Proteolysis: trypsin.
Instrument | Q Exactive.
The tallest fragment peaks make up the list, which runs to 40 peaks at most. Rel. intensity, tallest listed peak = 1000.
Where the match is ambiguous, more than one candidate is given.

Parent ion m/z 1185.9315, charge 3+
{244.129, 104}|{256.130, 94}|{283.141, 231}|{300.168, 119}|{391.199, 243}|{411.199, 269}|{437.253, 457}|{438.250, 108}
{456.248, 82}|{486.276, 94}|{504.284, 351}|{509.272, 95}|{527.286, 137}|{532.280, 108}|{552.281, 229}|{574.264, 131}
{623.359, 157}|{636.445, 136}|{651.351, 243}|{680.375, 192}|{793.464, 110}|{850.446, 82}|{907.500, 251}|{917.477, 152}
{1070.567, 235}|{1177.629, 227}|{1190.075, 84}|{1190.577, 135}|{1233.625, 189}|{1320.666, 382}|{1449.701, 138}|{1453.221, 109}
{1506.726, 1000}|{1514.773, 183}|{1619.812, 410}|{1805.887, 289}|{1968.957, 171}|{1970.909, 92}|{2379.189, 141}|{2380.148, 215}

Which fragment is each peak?
y12+ = 1506.726 | y3+ = 437.253 | y13+ = 1619.812 | y10+ = 1320.666 | b4+ = 504.284 | y14+ = 1805.887 | internal PNAQ = 411.199 | y7+ = 907.500 | b5+ = 651.351 | internal KDF = 391.199 | y8+ = 1070.567 | internal APN = 283.141 | y4+ = 552.281 | b11+ = 1177.629 | y5+ = 680.375 | y9+ = 1233.625 | y15+ = 1968.957 | a5+ = 623.359 | y11+ = 1449.701 | internal PGTSLA = 527.286 | y19++ isotope = 1190.577 | internal PNAQY = 574.264 | y6+ = 793.464 | y25++ = 1453.221 | b4-NH3++ = 244.129 | b4-H2O+ = 486.276 | internal PGT = 256.130 | y19++ = 1190.075 | internal PGTSL = 456.248

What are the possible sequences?
FIKDFPGTSLAPNAQYWLGESYYNLKDYVR
P(correct): 99%

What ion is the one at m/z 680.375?
m/z 680.375 is due to y5+, that is, the last 5 residues (KDYVR), charge 1+.

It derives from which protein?
Putative Tol-Pal system protein YbgF (NITMOv2_3693, A0A0K2GGJ8), residues 164 to 193.